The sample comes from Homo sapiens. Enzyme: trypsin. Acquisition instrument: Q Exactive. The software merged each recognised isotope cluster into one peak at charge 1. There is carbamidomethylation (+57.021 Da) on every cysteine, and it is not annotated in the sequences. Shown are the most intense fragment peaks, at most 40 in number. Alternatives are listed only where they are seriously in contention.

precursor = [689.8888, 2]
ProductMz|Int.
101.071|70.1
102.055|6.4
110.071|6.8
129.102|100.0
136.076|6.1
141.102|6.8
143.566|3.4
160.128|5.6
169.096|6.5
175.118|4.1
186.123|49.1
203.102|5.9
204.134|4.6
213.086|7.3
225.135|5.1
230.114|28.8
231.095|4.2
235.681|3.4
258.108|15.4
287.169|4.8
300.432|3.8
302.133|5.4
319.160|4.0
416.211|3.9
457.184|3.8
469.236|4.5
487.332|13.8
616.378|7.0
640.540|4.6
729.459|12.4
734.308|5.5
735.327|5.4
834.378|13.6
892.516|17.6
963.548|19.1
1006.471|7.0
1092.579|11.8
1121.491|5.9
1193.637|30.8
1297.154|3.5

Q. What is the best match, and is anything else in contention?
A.
1. GKTEAYLEAIRK	very high, 99%

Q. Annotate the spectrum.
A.
immonium E 102.055
y1-H2O 129.102
immonium Y 136.076
b2-NH3 169.096
b2 186.123
b3 287.169
internal TEA 302.133
b4 416.211
b5-H2O 469.236
y4 487.332
y5 616.378
y6 729.459
y7 892.516
y8 963.548
y9 1092.579
y10 1193.637

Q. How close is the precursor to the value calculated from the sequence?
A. The mass error is +1.0 ppm, as the calculated m/z is 689.8881.